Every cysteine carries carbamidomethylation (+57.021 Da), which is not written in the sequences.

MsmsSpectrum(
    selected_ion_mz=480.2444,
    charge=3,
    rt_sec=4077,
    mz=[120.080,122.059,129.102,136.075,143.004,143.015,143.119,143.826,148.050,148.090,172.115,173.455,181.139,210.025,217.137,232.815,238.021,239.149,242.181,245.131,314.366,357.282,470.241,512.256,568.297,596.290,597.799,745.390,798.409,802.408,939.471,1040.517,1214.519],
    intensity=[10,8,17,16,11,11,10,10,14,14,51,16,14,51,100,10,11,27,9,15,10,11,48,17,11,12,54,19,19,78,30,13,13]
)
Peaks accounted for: 217.137 [a2], 245.131 [b2], 470.241 [y8^2], 597.799 [y11^2], 745.390 [y6], 802.408 [y7], 939.471 [y8], 1040.517 [y9]
Assignment: MIGPTHGQMTVTR[+10.0083] (prob. 85%)
Mods: a heavy SILAC label on R13 | Formula: C53[13C]6H101N15[15N]4O18S2 | Mass error: +1.2 ppm | Intensity explained: 47% | From protein: Tyrosine-protein kinase JAK1 (JAK1, P23458) | Residues: 1091-1103 | Protein's organism: Homo sapiens | Precursor neutral mass: 1437.711 Da | Order not shown by the fragments: M1-I2, G3-P4, Q8-R13

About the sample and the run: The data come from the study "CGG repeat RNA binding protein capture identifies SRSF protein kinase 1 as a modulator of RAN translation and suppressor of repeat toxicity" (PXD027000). In terms of species, the sample is from Homo sapiens. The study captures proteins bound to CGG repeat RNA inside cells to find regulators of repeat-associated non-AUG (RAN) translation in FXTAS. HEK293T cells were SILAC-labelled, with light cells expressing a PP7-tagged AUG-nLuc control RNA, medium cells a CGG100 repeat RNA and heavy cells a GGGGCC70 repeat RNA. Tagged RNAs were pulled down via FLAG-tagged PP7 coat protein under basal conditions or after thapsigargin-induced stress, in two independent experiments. Experimental condition: strain: HEK293T; material: cells; extract: FLAG pull-down of PP7-tagged RNA. Protease for the digest: trypsin. Acquired on Orbitrap Fusion with HCD.